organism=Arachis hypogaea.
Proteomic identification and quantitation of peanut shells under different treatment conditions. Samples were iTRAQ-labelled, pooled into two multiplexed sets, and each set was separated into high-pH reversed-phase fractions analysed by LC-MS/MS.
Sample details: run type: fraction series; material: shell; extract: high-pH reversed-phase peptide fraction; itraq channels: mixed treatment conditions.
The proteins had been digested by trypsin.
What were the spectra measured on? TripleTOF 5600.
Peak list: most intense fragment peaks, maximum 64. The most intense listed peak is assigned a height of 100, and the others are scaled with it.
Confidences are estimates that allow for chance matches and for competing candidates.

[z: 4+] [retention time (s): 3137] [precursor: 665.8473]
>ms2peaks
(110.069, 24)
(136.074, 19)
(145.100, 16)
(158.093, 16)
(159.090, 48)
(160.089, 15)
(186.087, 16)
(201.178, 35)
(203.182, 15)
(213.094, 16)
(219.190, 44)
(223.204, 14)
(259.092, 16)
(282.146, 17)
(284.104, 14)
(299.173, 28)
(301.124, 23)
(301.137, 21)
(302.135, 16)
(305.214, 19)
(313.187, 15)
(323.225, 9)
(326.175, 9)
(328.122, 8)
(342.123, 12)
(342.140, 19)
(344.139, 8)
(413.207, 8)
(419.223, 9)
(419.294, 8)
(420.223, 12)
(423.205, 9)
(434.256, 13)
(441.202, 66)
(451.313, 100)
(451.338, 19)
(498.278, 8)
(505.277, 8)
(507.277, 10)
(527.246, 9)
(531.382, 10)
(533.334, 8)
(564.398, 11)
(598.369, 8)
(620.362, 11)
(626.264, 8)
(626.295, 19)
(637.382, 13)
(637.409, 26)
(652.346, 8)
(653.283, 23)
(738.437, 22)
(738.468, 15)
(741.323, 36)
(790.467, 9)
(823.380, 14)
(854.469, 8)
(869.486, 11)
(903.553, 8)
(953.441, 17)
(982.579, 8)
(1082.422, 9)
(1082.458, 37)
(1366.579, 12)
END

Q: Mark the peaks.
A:
imm(H) 110.069
imm(Y) 136.074
imm(W) 159.090
int(NAL) 299.173
b2 301.124
cleaved tag 305.214
int(LAQ) 313.187
y1 451.313
y2-NH3 620.362
b5 626.295
y2 637.409
y3 738.437
b6 741.323
y12^2 854.469
y4 869.486
b17-NH3^2 953.441
y5 982.579
b9 1082.458
b12 1366.579

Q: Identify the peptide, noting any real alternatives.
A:
1. YHPEVDPDEVNALAQLMTWK[iTRAQ8plex] | secure, 99%